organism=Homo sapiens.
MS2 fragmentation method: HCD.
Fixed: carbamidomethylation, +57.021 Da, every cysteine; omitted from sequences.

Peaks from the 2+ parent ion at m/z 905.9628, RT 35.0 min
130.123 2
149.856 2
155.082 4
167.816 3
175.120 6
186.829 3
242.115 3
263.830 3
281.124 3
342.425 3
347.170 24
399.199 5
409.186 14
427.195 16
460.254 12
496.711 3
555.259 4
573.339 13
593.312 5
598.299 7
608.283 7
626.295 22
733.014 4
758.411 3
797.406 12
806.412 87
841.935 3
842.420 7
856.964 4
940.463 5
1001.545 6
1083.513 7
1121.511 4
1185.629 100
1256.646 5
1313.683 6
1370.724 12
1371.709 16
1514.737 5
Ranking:
  AGAPGSGGAPSGSQGVLIGDR (99%)
Monoisotopic mass: 1809.8969 Da | Mass error: +7.8 ppm | Matched intensity: 81% | Protein match: Cyclin-L2 (CCNL2, Q96S94) | Protein positions: 20-40 | Precursor neutral mass: 1809.911 Da
Matched peaks: 155.082 PG internal; 175.120 y1+; 242.115 PGS internal; 347.170 y3+; 427.195 PGSGGA internal; 460.254 y4+; 555.259 b8+; 573.339 y5+; 593.312 y12++; 598.299 a9+; 608.283 b9-H2O+; 626.295 b9+; 797.406 y18-H2O++; 806.412 y18++; 841.935 y19++; 1001.545 y10+; 1121.511 b15-H2O+; 1185.629 y12+; 1256.646 y13+; 1313.683 y14+; 1370.724 y15+; 1514.737 y17+